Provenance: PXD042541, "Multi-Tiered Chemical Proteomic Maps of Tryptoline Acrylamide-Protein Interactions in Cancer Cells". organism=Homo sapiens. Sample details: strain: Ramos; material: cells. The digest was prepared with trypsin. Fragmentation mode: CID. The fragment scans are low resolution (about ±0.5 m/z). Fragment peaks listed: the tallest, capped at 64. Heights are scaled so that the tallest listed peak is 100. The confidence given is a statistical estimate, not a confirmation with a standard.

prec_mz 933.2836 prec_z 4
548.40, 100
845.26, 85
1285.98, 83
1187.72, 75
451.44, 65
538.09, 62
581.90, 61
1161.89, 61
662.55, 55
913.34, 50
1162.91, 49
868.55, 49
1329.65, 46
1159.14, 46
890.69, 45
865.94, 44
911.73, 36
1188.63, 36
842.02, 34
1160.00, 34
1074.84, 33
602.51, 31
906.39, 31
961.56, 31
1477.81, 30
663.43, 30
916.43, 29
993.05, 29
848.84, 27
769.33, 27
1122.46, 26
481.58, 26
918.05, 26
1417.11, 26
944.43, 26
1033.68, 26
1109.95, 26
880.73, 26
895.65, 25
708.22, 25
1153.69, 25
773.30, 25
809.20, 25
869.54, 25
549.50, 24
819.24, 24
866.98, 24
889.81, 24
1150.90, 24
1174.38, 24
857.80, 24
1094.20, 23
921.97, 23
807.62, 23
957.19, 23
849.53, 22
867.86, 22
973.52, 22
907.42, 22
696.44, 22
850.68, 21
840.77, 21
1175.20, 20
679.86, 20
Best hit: [TMTpro]-ALLFVLLSPVGPYFSSGTFNPVSLWANPK[TMTpro] - 90%
Mods: a TMTpro tag on the N-terminus and a TMTpro tag on K29 | Calculated mass: 3729.0831 Da | Precursor mass error: +5.9 ppm | Share of listed intensity explained: 24% | Backbone bonds with an ion: 8 of 28 | Protein match: Branched-chain-amino-acid aminotransferase, cytosolic (BCAT1, P54687) | Location: 181-209 | Taxon: Homo sapiens | Observed mass: 3729.105 Da | Stretches of unproven order: A1-L3, F4-L6, P9-G11, P12-A26
Peaks accounted for:
ion	m/z
y2	548.40
y1	451.44
b8	1161.89
y3	662.55
b8 iso1	1162.91
y14^2 or b14^2	911.73
b7	1074.84
b3	602.51
y3 iso1	663.43
b6^2	481.58
b11^2	708.22
y2 iso1	549.50